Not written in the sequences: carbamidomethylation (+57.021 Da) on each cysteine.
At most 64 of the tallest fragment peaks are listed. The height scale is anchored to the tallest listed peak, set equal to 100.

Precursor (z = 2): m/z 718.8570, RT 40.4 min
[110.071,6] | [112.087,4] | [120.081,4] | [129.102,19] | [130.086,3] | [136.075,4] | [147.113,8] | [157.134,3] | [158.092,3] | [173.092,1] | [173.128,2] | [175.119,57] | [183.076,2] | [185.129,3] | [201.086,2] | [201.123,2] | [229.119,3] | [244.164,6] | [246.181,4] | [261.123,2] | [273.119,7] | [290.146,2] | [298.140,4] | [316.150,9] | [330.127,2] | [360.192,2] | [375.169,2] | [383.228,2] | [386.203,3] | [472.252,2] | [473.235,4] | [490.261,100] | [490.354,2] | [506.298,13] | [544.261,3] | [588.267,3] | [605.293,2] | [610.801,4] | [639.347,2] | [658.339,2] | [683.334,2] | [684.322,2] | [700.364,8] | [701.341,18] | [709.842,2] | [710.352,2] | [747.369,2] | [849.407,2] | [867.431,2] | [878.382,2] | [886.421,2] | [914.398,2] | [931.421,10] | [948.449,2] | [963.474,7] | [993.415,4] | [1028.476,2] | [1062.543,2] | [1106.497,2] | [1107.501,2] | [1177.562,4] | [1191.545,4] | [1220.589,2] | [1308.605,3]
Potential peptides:
  KMDVGGLS[Formyl]DPYVK - probable, 85%
PTMs: formylation on S8; Formula: C63H101N15O21S; Theoretical neutral mass: 1435.7017 Da; Intensity explained: 24%; Cleavages seen: 8 of 12; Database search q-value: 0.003; Precursor neutral mass: 1435.699 Da; Order not fixed by the main ion series: G5-D9
Peak annotations: 147.11 [y1], 246.18 [y2], 506.30 [y4], 963.47 [y9], 1062.54 [y10], 1177.56 [y11], 1308.61 [y12], 375.17 [b3], 931.42 [b9], 1028.48 [b10], 1191.55 [b11], 129.10 [y1-18], 130.09 [y1-17], 473.24 [y9-18^2], 914.40 [b9-17], 709.84 [prec-18^2], 710.35 [prec-17^2], 136.08 [Imm-Y]

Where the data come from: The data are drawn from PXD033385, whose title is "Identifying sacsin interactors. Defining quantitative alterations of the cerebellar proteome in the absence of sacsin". Species in the dataset: Homo sapiens and Mus musculus. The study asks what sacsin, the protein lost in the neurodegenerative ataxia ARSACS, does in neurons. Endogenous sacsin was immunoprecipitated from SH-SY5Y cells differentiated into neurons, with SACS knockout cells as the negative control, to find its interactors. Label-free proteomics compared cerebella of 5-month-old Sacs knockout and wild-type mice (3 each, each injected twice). Experimental condition: strain: C57BL/6; material: cerebellum; genotype: wild type; extract: whole tissue lysate (8 M urea); method: Orbitrap Exploris 480. The protein sample was treated with trypsin for digestion. Fragment ions were generated by HCD.